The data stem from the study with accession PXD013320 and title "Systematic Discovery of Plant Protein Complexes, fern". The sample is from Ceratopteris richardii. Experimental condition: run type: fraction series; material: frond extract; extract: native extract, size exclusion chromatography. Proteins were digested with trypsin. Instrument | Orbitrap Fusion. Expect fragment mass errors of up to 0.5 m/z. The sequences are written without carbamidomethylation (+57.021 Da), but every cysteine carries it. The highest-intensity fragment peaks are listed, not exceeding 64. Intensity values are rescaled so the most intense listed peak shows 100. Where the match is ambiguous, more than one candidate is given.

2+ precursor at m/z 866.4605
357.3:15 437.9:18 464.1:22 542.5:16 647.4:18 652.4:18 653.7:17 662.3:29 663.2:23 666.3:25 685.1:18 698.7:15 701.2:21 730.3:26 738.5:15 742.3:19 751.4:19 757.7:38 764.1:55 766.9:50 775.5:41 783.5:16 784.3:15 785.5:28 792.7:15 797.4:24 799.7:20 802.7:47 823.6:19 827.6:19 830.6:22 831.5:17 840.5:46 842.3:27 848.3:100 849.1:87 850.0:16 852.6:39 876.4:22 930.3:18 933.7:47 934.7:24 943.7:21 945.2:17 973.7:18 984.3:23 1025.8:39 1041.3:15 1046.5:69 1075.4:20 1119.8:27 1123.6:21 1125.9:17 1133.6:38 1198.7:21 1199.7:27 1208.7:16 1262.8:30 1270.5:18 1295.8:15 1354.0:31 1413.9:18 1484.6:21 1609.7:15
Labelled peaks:
- 662.3: y7+
- 775.5: y8+
- 876.4: y9+
- 933.7: y10+
- 1046.5: y11+
- 1133.6: y12+
- 1262.8: y13+
- 802.7: y16++
- 357.3: b3+
- 1413.9: b14+
- 1123.6: b11-H2O+
- 934.7: y10+ 13C
Peptide: QDLIESLGTIAQSGTAK
How sure: 0.99
Next best: -
Modified residues: none
Precursor mass error: +0.8 ppm
Share of listed intensity explained: 23%
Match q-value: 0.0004
Neutral mass: 1730.906 Da
Residues the ladder does not order: D2-L3, A11-G14, T15-K17